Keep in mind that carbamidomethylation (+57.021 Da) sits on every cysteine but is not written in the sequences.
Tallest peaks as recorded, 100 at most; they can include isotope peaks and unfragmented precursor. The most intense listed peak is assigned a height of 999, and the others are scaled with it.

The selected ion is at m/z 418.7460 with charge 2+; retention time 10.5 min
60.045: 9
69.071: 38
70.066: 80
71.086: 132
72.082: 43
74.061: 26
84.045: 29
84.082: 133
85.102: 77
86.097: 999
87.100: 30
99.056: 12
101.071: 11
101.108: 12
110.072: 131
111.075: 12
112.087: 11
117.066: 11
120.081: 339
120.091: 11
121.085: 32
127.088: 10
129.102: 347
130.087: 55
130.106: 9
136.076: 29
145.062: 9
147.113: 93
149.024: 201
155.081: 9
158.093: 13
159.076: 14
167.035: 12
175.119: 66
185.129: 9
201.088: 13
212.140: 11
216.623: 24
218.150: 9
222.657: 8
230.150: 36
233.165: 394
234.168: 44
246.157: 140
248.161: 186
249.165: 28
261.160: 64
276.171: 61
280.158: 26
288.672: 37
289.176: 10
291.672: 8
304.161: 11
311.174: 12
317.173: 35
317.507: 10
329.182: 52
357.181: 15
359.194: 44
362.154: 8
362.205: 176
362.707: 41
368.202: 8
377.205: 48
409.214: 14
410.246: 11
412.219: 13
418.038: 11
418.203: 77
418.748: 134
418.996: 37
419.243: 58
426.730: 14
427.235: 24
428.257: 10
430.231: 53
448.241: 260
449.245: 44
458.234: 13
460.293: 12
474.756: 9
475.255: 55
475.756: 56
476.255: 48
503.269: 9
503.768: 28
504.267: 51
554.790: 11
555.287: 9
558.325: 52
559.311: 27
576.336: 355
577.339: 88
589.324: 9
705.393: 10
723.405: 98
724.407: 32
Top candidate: IFKAETK, probability 0.99
Formula: C39H65N9O11
Calculated monoisotopic mass: 835.4804 Da
Precursor error: -3.5 ppm
Neutral mass: 835.477 Da
Residues the ladder does not order: none
Fragment ions: 74.061 = imm. T; 84.045 = imm. E-H2O; 84.082 = imm. K-NH3; 86.097 = imm. L/I; 87.100 = imm. L/I+i; 101.108 = imm. K; 120.081 = imm. F; 121.085 = imm. F+i; 129.102 = y1-H2O; 130.087 = y1-NH3; 130.106 = y1-H2O+i; 147.113 = y1; 201.088 = internal AE; 230.150 = y2-H2O; 233.165 = a2; 234.168 = a2+i; 248.161 = y2; 249.165 = y2+i; 261.160 = b2; 276.171 = internal FK; 280.158 = y5-NH3^2; 288.672 = y5^2; 289.176 = y5^2+i; 311.174 = internal KAE-H2O; 329.182 = internal KAE; 359.194 = y3-H2O; 362.205 = y6^2; 362.707 = y6^2+i; 377.205 = y3; 418.748 = p^2; 430.231 = y4-H2O; 448.241 = y4; 449.245 = y4+i; 460.293 = b4; 558.325 = y5-H2O; 559.311 = y5-NH3; 576.336 = y5; 577.339 = y5+i; 705.393 = y6-H2O; 723.405 = y6; 724.407 = y6+i

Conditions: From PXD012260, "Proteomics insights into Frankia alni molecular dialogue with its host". Sample origin: Frankia alni ACN14a. Experimental condition: strain: ACN14a. The proteins underwent trypsin digestion. Instrument used: Q Exactive.